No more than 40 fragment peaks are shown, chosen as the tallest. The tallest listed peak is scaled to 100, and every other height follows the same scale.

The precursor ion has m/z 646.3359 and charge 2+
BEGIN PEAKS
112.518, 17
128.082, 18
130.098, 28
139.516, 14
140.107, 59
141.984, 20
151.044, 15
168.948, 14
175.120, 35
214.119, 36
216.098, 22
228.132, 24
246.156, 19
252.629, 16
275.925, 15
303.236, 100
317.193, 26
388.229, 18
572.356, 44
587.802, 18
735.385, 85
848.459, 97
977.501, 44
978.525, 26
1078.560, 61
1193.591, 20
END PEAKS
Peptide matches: {"VNTELM[Oxidation]K[Lactyl]AAAR": "75%", "something unlisted": "25%"}
Observed mass: 1290.657 Da
Assigned peaks: y1 175.120, b2 214.119, internal-NT 216.098, y2 246.156, y3 317.193, y4 388.229, y10-H2O²⁺ 587.802, y6 735.385, y7 848.459, y8 977.501, y9 1078.560

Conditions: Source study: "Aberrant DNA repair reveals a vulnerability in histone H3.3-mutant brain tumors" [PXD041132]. Taxonomy: Homo sapiens. Experimental condition: run type: blank. The digesting enzyme was trypsin. Spectra were recorded on Q Exactive HF using HCD fragmentation.